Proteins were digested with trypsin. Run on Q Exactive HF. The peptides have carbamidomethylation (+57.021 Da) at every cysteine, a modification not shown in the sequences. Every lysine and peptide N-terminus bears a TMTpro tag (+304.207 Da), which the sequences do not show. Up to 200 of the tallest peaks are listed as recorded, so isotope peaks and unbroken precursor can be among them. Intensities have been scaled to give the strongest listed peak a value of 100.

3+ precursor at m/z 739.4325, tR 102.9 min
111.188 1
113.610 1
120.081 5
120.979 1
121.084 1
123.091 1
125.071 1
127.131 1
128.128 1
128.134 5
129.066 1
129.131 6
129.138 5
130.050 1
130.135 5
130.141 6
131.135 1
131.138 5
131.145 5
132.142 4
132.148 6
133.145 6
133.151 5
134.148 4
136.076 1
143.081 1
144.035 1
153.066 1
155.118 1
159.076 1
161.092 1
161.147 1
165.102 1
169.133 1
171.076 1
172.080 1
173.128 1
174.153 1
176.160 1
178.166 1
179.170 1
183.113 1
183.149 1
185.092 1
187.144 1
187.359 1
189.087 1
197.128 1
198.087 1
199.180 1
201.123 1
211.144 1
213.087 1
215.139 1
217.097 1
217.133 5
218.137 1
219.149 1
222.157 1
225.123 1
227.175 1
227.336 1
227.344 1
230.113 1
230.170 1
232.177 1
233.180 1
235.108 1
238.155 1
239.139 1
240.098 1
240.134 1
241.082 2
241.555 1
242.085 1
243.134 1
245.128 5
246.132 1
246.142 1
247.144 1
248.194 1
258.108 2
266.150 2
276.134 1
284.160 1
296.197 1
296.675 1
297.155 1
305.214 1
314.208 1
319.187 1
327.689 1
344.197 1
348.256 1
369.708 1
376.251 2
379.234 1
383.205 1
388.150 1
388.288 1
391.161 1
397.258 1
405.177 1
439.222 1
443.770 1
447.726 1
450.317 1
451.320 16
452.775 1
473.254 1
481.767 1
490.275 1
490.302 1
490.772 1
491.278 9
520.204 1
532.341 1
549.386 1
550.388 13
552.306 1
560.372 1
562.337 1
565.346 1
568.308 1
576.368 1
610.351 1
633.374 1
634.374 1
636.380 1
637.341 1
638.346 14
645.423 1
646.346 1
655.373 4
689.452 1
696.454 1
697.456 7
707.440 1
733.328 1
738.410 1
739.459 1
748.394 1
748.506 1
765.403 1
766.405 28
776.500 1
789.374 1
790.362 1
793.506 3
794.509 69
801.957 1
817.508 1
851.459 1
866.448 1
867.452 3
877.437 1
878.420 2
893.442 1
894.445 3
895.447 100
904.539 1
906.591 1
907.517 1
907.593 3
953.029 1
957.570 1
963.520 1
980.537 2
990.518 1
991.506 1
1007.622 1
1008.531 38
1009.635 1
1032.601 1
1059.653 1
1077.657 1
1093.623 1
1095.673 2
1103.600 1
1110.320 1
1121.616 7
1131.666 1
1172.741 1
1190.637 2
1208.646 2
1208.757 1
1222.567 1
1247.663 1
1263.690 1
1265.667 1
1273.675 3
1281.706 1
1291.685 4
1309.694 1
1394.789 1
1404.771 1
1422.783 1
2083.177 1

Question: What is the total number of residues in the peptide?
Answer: The peptide has 14 residues.

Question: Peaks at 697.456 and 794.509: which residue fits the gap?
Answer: The interval measures 97.053 and matches proline (P), residue mass 97.053.

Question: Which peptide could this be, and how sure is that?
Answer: ADFQEIISTLPFVK - 0.99

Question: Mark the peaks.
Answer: imm. F = 120.081, imm. F 13C = 121.084, tag reporter = 127.131, tag reporter = 128.128, tag reporter = 128.134, tag reporter = 129.131, tag reporter = 129.138, tag reporter = 130.135, tag reporter = 130.141, tag reporter = 131.135, tag reporter = 131.138, tag reporter = 131.145, tag reporter = 132.142, tag reporter = 132.148, tag reporter = 133.145, tag reporter = 133.151, tag reporter = 134.148, int ST-CO = 161.092, int ST-H2O = 171.076, int ST-H2O 13C = 172.080, int IS-CO = 173.128, int IS-H2O = 183.113, int LP-CO = 183.149, int TL-CO = 187.144, int ST = 189.087, int TL-H2O = 197.128, int II-CO = 199.180, int IS = 201.123, int LP = 211.144, int TL = 215.139, int PF-CO = 217.133, int PF-CO 13C = 218.137, int FV-CO = 219.149, int EI-H2O = 225.123, int II = 227.175, int QE-CO = 230.113, int QE-H2O = 240.098, int EI = 243.134, int PF = 245.128, int PF 13C = 246.132, int FV = 247.144, int QE = 258.108, int FQ = 276.134, int IIS-H2O = 296.197, cleaved tag = 305.214, int IIS = 314.208, int PFV = 344.197, a1 = 348.256, b1 = 376.251, int DFQ = 391.161, int FQE = 405.177, y1 = 451.320, b2 = 491.278, int DFQE = 520.204, y2 = 550.388, a3 = 610.351, b3 = 638.346, y3 = 697.456, a4 = 738.410, b4-H2O = 748.394, b4 = 766.405, y4-H2O = 776.500, y4 = 794.509, a5 = 867.452, b5-H2O = 877.437, b5-NH3 = 878.420, b5 = 895.447, y5 = 907.593, a6 = 980.537, b6-H2O = 990.518, b6-NH3 = 991.506, b6 = 1008.531, y7-H2O = 1077.657, a7 = 1093.623, y7 = 1095.673, b7-H2O = 1103.600, b7 = 1121.616, b8-H2O = 1190.637, b8 = 1208.646, y8 = 1208.757, a9 = 1281.706, b9-H2O = 1291.685, b9 = 1309.694, a10 = 1394.789, b10-H2O = 1404.771, b10 = 1422.783

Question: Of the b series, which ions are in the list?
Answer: b1, b2, b3, b4, b5, b6, b7, b8, b9 and b10.

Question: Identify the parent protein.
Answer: Protein TANC1 (Tanc1, Q6F6B3), residues 621 to 634.

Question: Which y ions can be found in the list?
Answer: y1, y2, y3, y4, y5, y7 and y8.